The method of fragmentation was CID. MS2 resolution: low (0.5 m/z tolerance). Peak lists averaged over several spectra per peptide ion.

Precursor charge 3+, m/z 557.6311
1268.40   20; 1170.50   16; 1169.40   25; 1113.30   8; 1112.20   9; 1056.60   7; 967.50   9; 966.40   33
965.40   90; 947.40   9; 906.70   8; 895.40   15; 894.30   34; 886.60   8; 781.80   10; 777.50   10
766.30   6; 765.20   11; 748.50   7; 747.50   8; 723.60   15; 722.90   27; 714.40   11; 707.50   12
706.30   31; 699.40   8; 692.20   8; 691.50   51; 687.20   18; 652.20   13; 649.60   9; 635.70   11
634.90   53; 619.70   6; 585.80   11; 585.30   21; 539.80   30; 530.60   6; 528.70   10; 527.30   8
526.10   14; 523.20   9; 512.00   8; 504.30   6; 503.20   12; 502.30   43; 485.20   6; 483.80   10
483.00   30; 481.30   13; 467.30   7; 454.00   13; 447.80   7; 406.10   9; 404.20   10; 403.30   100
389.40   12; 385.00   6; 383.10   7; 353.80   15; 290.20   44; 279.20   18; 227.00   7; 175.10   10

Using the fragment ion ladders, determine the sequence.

The neutral mass calculated from the precursor m/z 557.6311 and charge 3+ is 1669.871 Da.

With water plus a proton (19.018) as the starting point, the y ladder from the C-terminus reads:
y1 175.10: +156.08 = R
y2 290.20: +115.10 = D
y3 403.30: +113.10 = L/I
y4 502.30: +99.00 = V
y6 706.30: +204.00 = a gap that may be C + T, or F + G, or G + M(+15.99) (this step gives no order)
y7 777.50: +71.20 = A
Gap from the last y ion to MH+: 893.38 = a stretch of undetermined residues

Beginning at a proton (1.007), read the b ions from the N-terminus:
b2 227.00: +225.99 = a gap that may be E + P, or L/I + L/I (this step gives no order)
b ion 652.20: +425.20 = a stretch of undetermined residues
b ion 765.20: +113.00 = L/I
b ion 894.30: +129.10 = E
b ion 965.40: +71.10 = A
b ion 1169.40: +204.00 = a gap that may be C + T, or F + G, or G + M(+15.99) (this step gives no order)
b ion 1268.40: +99.00 = V
Step from the last b ion to MH+ less water: 384.47 = a stretch of undetermined residues

From these steps alone: [225.99][425.20]LEA[204.00]VLDR. Each L may be isoleucine.

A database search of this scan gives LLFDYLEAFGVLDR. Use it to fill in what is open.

LL weighs 226.168, for the gap of 225.99.
FDY weighs 425.159, for the gap of 425.20.
FG weighs 204.090, for the gap of 204.00.
Its calculated mass is 1669.872 Da, and the precursor gives 1669.871.

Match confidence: 0.99
Ions assigned:
175.10,y1
290.20,y2
403.30,y3
502.30,y4
706.30,y6
353.80,y6(2+)
777.50,y7
389.40,y7(2+)
454.00,y8(2+)
649.60,y11(2+)
722.90,y12(2+)
227.00,b2
652.20,b5
765.20,b6
383.10,b6(2+)
894.30,b7
447.80,b7(2+)
965.40,b8
1169.40,b10
585.30,b10(2+)
1268.40,b11
634.90,b11(2+)
691.50,b12(2+)
385.00,y3-H2O
485.20,y4-NH3
947.40,b8-H2O
404.20,y3+i
503.20,y4+i
766.30,b6+i
895.40,b7+i
966.40,b8+i
1170.50,b10+i